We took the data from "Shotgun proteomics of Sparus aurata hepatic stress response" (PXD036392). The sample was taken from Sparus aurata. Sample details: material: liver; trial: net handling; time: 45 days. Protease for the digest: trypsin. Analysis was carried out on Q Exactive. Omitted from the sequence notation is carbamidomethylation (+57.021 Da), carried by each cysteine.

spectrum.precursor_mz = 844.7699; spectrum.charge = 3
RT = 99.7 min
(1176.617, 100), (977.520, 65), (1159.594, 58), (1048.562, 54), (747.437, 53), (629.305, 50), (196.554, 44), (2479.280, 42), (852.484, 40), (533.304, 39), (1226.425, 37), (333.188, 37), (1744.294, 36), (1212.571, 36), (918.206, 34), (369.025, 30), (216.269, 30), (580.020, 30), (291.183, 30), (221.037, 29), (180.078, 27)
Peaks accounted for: 333.19 = y3 +GTR, 533.30 = y5 +SL, 747.44 = y7 +LT, 977.52 = y9 +TE, 1048.56 = y10 +A, 1176.62 = y11 +Q, 629.31 = b11²⁺, 1159.59 = y11-NH3
Sequence: SRIDQLETENAVQATELTSLGTR - strong, 90%
Calculated monoisotopic mass: 2531.2827 Da
Bond coverage: 7 of 22
Measured neutral mass: 2531.288 Da
Peptide ends: one end was not made by the enzyme